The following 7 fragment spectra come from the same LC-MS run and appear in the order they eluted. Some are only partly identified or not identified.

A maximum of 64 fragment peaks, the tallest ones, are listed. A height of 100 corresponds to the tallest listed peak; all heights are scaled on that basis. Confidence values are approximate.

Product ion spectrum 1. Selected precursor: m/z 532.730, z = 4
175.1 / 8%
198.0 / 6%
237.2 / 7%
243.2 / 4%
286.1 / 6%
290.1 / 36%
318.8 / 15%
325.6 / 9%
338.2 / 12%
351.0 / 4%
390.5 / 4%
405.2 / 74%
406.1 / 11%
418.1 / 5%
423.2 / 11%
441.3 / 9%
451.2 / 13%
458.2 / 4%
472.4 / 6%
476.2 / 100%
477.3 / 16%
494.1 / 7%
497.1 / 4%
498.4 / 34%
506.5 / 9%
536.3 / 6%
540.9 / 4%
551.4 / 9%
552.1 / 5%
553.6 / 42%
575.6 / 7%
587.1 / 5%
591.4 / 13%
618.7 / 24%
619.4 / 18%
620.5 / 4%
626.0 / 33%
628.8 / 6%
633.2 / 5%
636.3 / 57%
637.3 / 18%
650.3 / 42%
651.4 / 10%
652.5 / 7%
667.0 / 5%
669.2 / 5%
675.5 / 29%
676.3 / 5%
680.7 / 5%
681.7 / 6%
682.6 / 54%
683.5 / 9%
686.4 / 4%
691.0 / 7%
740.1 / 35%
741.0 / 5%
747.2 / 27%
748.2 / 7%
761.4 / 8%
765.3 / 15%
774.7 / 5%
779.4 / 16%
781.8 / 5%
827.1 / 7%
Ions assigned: y_1 at 175.1, y_2 at 290.1, y_3 at 405.2, y_4 at 476.2, y_5 at 636.3, y_5++ at 318.8, y_6 at 765.3, y_9++ at 553.6, b_2 at 237.2, b_10++ at 626.0, b_11++ at 682.6, b_12++ at 747.2, b_12+++ at 498.4, y_4-H2O at 458.2, b_5-H2O or y_11++ at 650.3, y_3 iso1 at 406.1, y_4 iso1 at 477.3, y_5 iso1 at 637.3
ID: VHKEC[Propionamide]C[Carbamidomethyl]HGDLLEC[Carbamidomethyl]ADDR
Reliability: 0.60
Not ruled out: nothing close

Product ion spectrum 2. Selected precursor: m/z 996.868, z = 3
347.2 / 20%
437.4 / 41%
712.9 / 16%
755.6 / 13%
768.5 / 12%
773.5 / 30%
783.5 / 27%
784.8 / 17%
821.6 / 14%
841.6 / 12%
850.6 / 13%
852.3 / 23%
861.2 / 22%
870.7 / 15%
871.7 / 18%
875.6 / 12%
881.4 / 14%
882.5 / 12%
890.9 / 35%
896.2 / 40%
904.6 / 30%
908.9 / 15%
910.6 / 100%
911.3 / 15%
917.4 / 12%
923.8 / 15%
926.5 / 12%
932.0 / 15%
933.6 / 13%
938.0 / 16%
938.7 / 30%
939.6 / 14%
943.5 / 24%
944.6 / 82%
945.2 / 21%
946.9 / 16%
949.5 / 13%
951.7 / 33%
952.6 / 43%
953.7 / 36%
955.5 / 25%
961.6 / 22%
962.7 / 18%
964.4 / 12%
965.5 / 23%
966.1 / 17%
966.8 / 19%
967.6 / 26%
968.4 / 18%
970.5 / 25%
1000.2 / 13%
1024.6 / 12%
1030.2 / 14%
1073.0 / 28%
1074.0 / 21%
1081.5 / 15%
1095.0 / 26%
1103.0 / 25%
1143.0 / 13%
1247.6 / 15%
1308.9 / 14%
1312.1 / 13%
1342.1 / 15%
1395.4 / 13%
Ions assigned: y_3 at 347.2, y_7 at 773.5, y_21++ at 1103.0, y_26+++ at 910.6, b_7 at 783.5, b_17++ at 821.6, b_9-H2O at 961.6
ID: EEAPSLRPVPPPISGGGYRPRPVTETAR via the M+2 peak
Reliability: 0.30
Not ruled out: nothing close

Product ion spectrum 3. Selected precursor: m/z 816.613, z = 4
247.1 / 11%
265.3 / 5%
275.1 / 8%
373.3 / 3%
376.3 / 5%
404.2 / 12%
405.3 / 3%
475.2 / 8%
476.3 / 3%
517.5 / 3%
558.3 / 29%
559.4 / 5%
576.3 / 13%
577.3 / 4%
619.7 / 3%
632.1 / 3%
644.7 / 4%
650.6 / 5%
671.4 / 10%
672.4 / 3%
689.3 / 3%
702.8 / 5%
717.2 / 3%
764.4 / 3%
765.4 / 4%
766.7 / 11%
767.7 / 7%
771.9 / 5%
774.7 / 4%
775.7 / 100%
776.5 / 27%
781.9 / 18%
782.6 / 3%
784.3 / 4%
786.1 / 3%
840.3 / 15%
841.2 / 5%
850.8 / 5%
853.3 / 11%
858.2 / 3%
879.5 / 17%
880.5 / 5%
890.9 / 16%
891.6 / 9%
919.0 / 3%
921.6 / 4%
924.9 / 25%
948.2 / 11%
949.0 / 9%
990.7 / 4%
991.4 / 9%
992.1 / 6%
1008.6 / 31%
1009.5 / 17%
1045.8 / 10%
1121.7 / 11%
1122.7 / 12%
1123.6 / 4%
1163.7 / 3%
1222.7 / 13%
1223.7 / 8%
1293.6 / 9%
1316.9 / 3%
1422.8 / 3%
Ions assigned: y_8 at 921.6, y_13++ at 775.7, y_21+++ at 853.3, y_23+++ at 924.9, y_24+++ at 948.2, y_25+++ at 991.4, y_26+++ at 1045.8, b_4++ at 247.1, b_14++ at 858.2, b_19+++ at 781.9, b_2-H2O at 275.1, b_3-H2O at 404.2, b_4-H2O at 475.2, b_5-H2O at 576.3, b_6-H2O at 689.3, b_3-H2O iso1 at 405.3, b_4-H2O iso1 at 476.3, b_5-H2O iso1 at 577.3
ID: EYEATLEDC[Propionamide]C[Carbamidomethyl]AKDDPHAC[Carbamidomethyl]YATVFDKLK
Reliability: 0.30
Not ruled out: nothing close

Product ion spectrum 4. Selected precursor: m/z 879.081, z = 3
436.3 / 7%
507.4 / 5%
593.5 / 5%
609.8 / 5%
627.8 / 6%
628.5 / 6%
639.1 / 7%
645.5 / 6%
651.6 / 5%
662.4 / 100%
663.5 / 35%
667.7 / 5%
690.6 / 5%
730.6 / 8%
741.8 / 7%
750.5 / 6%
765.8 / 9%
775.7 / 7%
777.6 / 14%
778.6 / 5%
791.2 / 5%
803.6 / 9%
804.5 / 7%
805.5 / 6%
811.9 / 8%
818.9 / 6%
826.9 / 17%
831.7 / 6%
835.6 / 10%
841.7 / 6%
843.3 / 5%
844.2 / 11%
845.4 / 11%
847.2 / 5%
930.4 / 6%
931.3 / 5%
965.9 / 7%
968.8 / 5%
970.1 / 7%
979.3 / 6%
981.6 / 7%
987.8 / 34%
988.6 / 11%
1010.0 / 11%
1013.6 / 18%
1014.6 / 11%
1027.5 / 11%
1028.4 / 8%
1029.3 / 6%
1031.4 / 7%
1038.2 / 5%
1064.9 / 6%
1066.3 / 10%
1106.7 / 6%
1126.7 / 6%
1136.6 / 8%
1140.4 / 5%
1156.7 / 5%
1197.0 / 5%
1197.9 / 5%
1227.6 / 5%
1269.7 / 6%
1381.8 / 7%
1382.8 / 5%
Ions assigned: y_3 at 436.3, y_5 at 662.4, y_8 at 1013.6, y_9 at 1126.7, y_12++ at 765.8, y_16++ at 1010.0, y_17++ at 1066.3, b_10 at 1106.7, b_12 at 1381.8, b_14++ at 811.9, b_17++ at 987.8, y_6 or y_19+++ at 777.6, y_5 iso1 at 663.5, y_8 iso1 at 1014.6, b_12 iso1 at 1382.8
ID: GTFAQLSELHC[Carbamidomethyl]DKLHVDPENFR plus a sodium ion in place of a proton (+21.982 Da), site not determined
Reliability: 0.40
Not ruled out: nothing close

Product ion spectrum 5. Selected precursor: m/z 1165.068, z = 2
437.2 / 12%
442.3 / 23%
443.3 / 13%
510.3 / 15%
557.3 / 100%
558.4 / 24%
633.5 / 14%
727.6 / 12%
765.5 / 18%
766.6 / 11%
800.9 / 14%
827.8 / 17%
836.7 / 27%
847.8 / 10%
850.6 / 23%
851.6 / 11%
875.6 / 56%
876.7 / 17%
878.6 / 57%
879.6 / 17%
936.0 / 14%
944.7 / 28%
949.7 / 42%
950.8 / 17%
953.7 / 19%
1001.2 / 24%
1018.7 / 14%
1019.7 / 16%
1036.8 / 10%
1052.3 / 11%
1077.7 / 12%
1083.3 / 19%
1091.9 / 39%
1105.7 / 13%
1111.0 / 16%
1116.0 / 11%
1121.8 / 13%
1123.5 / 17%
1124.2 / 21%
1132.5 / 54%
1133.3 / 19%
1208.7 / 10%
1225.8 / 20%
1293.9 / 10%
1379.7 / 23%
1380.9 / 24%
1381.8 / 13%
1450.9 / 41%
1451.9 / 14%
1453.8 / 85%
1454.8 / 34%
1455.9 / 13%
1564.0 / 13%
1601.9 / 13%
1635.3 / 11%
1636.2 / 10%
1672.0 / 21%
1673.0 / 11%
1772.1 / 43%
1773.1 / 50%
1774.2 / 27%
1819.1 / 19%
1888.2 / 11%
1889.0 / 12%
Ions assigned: y_4 at 510.3, y_7 at 875.6, y_12 at 1379.7, y_13 at 1450.9, y_14 at 1564.0, y_16 at 1772.1, b_4 at 442.3, b_5 at 557.3, b_7 at 765.5, b_8 at 878.6, b_9 at 949.7, b_10 at 1036.8, b_11 at 1123.5, b_14 at 1453.8, b_14++ at 727.6, b_16 at 1672.0, b_16++ at 836.7, b_17 at 1819.1, b_18++ at 953.7, b_10-H2O at 1018.7, b_10-NH3 at 1019.7, b_11-H2O at 1105.7, a_8 at 850.6, y_9 or b_20++ at 1091.9, b_5 iso1 at 558.4, b_7 iso1 at 766.6, y_7 iso1 at 876.7, b_8 iso1 at 879.6, b_9 iso1 at 950.8, y_12 iso1 at 1380.9, y_13 iso1 at 1451.9, b_14 iso1 at 1454.8, b_16 iso1 at 1673.0, y_16 iso1 at 1773.1
ID: ARVDDHALASSNTDFAFSLYK via the M+1 peak
Reliability: 0.99
Not ruled out: nothing close

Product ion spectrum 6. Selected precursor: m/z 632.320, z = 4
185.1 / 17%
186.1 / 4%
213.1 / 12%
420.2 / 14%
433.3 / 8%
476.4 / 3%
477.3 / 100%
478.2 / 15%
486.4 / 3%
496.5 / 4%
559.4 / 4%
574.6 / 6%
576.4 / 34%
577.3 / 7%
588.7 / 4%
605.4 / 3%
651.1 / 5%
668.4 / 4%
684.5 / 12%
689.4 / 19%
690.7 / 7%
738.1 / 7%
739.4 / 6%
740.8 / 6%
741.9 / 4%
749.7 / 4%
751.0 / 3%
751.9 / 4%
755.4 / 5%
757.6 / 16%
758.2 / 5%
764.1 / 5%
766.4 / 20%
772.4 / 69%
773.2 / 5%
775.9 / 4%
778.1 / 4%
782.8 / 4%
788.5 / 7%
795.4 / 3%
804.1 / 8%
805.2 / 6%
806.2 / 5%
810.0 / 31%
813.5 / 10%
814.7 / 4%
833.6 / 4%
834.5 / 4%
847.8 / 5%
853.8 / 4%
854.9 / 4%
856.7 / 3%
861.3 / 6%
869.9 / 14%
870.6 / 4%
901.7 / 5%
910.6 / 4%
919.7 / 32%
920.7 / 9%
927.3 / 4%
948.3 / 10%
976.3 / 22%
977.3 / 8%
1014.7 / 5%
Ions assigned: y_4 at 420.2, y_5 at 477.3, y_6 at 576.4, y_7 at 689.4, y_8 at 788.5, y_9 at 901.7, y_22+++ at 810.0, b_2 at 213.1, b_7 at 772.4, b_14++ at 813.5, b_15++ at 869.9, b_16++ at 919.7, b_17++ at 976.3, y_21-H2O+++ or y_21-NH3+++ at 766.4, y_5 iso1 at 478.2, y_6 iso1 at 577.3
ID: VLEDSDLKKSDIDEIVLVGGSTR + a calcium ion in place of two protons (+37.947 Da) (site open)
Reliability: 0.90
Not ruled out: nothing close

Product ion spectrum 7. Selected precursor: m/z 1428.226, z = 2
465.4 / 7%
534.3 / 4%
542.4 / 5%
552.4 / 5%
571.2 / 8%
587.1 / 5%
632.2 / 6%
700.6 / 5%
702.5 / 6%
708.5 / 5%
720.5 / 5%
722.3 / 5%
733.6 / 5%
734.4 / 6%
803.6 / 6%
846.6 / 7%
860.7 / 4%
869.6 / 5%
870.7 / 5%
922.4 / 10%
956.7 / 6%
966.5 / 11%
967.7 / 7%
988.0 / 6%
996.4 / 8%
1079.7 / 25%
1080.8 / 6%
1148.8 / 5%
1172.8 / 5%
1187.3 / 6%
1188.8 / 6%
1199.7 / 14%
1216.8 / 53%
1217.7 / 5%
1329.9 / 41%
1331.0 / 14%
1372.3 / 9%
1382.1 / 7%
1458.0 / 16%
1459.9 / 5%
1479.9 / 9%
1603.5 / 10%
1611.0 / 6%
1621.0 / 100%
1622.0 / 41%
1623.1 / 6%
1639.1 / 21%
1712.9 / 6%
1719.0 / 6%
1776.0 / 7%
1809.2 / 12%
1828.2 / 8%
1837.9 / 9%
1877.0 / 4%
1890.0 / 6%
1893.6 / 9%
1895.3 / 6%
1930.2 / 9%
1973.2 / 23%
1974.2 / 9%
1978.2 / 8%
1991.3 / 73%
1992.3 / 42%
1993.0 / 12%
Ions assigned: y_6 at 702.5, y_7 at 803.6, y_8 at 966.5, y_9 at 1079.7, y_10 at 1216.8, y_11 at 1329.9, y_12 at 1458.0, y_13 at 1621.0, y_17 at 1991.3, y_17++ at 996.4, b_4 at 465.4, b_15 at 1639.1, b_16 at 1776.0, y_10-NH3 at 1199.7, y_14-NH3 at 1719.0, y_16-NH3 at 1877.0, y_17-H2O at 1973.2, b_8-H2O at 846.6, a_7 at 708.5, a_15 at 1611.0, y_8 iso1 at 967.7, y_9 iso1 at 1080.8, y_11 iso1 at 1331.0, y_13 iso1 at 1622.0, y_17-H2O iso1 at 1974.2, y_17 iso1 at 1992.3
ID: SYTITGLQPGTDYKIHLYTLNDNAR via the M+1 peak
Reliability: 0.90
Not ruled out: nothing close

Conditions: Sampled organism(s): Ovis aries. Granulosa cells lysed in SDS buffer; 50 µg protein run on SDS-PAGE, cut into 4 strips, in-gel reduced, alkylated, trypsin digested, C18 cleaned; nanoLC (C18, 90 min gradient) on LTQ Orbitrap Velos Pro, positive DDA top-20 CID. Conditions of this sample: strain: Ile-de-France; material: granulosa cells from preovulatory follicles; fraction: gel band 1. The sample was digested using trypsin. Instrument for these spectra: LTQ Orbitrap Velos. The fragment scans are low resolution (about ±0.5 m/z).